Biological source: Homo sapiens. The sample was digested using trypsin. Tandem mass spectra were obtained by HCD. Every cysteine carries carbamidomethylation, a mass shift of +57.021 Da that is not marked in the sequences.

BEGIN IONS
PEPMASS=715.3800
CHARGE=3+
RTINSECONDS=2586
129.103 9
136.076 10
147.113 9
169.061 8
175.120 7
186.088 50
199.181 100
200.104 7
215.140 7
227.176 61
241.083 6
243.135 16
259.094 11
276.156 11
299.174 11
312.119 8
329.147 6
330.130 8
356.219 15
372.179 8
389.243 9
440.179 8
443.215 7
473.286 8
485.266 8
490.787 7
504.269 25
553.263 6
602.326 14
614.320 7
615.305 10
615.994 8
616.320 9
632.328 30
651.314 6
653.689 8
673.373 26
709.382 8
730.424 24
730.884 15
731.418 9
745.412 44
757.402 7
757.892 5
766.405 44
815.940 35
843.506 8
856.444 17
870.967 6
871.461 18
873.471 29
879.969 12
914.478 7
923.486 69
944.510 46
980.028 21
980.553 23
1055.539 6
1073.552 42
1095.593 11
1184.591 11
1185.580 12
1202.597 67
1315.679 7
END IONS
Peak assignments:
175.120,y1
473.286,y5
602.326,y6
730.424,y7
843.506,y8
490.787,y9++
1095.593,y10
673.373,y12++
730.884,y13++
766.405,y14++
815.940,y15++
879.969,y16++
923.486,y17++
615.994,y17+++
980.028,y18++
653.689,y18+++
186.088,b2
299.174,b3
651.314,b12++
757.402,y14-H2O++
757.892,y14-NH3++
870.967,y16-H2O++
871.461,y16-NH3++
914.478,y17-H2O++
169.061,b2-NH3
709.382,precursor-H2O+++
200.104,int AGA
Sequence: ANLSQVADHLDHIKEVAGAR
Confidence: 99%
PTMs: none; Elemental formula: C91H150N30O30; Calculated monoisotopic mass: 2143.1134 Da; Precursor error: +2.2 ppm; Bonds covered: 14 of 19; Source protein: Dipeptidase 1 (DPEP1, P16444); Organism: Homo sapiens; Residues the ladder does not order: A1-N2, H9-L10, V16-A19